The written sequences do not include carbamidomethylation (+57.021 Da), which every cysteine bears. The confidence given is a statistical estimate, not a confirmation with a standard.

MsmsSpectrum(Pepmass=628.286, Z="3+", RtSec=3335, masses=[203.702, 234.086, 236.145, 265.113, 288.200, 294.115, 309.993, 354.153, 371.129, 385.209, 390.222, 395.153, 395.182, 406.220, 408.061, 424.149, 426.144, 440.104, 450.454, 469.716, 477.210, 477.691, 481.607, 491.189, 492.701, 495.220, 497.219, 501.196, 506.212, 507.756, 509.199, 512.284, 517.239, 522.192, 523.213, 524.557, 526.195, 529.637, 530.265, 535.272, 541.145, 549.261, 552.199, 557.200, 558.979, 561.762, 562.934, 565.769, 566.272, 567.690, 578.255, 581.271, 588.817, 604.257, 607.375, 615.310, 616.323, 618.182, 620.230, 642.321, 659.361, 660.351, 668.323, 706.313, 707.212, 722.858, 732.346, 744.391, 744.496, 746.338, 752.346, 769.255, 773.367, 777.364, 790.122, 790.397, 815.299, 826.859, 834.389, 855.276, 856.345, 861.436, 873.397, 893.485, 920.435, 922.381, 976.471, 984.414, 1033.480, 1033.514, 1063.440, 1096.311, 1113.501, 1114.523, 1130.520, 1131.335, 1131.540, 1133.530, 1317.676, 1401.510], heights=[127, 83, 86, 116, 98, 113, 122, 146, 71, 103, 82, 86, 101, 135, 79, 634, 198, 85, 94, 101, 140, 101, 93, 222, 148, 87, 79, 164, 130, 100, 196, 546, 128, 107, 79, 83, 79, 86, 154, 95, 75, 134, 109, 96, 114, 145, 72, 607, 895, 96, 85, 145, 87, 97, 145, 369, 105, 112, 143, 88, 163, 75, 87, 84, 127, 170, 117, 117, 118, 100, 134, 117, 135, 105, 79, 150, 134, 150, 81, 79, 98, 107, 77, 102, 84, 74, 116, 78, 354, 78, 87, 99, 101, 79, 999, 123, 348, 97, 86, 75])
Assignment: MVMEYVPGGEMFSHLR (prob. 0.99)
Modified residues: none
Formula: C83H127N21O23S3
Matched intensity: 34%
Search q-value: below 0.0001
Peptide ends: one end was not made by the enzyme
Residues the ladder does not order: M1-V2, M3-E4, G9-E10, S13-H14, L15-R16
Annotation: 288.200 (y2), 512.284 (y4), 659.361 (y5), 790.397 (y6), 976.471 (y8), 1033.480 (y9), 517.239 (y9++), 1130.520 (y10), 565.769 (y10++), 615.310 (y11++), 826.859 (y14++), 491.189 (b4), 642.321 (y5-NH3), 773.367 (y6-NH3), 1113.501 (y10-NH3), 752.346 (y13-H2O++), 424.149 (internal-MEY)

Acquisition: Sample conditions: organism: Macaca fascicularis; material: sperm. Enzyme used for proteolysis: trypsin. Mass spectrometer used: timsTOF Pro.